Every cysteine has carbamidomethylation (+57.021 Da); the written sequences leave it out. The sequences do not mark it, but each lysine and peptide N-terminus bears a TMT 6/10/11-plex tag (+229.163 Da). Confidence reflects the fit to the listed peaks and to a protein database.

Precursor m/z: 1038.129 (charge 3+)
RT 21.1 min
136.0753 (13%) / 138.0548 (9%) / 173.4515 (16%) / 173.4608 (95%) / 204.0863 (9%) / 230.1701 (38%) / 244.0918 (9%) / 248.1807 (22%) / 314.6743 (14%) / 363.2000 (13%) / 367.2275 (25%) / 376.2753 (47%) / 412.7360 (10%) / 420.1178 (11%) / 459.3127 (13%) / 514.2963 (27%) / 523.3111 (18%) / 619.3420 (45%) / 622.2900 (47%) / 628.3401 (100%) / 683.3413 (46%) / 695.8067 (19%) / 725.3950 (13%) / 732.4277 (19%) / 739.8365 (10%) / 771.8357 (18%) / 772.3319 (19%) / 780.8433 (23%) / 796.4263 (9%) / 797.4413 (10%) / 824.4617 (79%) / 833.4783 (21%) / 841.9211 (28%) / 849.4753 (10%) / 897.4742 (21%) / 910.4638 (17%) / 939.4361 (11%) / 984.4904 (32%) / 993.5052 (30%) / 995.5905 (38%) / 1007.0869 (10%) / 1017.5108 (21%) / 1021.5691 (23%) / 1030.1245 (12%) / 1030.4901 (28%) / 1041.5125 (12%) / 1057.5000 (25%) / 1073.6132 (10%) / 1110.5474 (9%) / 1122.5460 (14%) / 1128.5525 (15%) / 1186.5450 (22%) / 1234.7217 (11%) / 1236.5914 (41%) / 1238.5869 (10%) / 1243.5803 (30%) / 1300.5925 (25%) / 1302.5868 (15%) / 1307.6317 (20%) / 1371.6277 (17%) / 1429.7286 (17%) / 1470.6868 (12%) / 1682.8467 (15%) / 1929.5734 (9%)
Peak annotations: {"376.2753": "y1", "523.3111": "y2", "683.3413": "y3", "796.4263": "y4", "897.4742": "y5", "1057.5000": "y6", "1186.5450": "y7", "1300.5925": "y8", "1371.6277": "y9", "367.2275": "b1", "514.2963": "b2", "628.3401": "b3", "314.6743": "b3 2+", "725.3950": "b4", "363.2000": "b4 2+", "824.4617": "b5", "412.7360": "b5 2+", "984.4904": "b6", "1041.5125": "b7", "1128.5525": "b8", "1243.5803": "b9", "622.2900": "b9 2+", "695.8067": "b10 2+", "459.3127": "y2-CH4SO", "619.3420": "y3-CH4SO", "732.4277": "y4-CH4SO", "833.4783": "y5-CH4SO", "993.5052": "y6-CH4SO", "1122.5460": "y7-CH4SO", "1236.5914": "y8-CH4SO", "1307.6317": "y9-CH4SO", "1470.6868": "y10-CH4SO", "780.8433": "b12-H2O 2+", "244.0918": "internal NE", "420.1178": "internal CGSD", "136.0753": "immonium Y", "230.1701": "whole tag"}
Best candidate: HFNPVCGSDM(+15.99)STYANECTLCM(+15.99)K
Probability correct: 0.99
PTMs: oxidation on M10 and oxidation on M21; Elemental formula: C123[13C]8H204N32[15N]2O43S5; Bonds covered: 19 of 21; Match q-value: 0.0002; Protein match: Serine protease inhibitor Kazal-type 2 (SPINK2, P20155); Protein positions: 47-68; Species: Homo sapiens; Neutral mass: 3111.365 Da

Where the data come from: The biological source of the sample is Homo sapiens. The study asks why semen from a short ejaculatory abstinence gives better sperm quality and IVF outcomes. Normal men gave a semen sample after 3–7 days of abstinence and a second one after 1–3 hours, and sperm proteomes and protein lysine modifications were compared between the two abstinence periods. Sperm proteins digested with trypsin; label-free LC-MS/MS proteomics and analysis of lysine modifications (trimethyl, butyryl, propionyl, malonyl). Sample details: material: sperm from semen; clinical group: normal. Digest: trypsin. Acquisition: HCD on Orbitrap Fusion.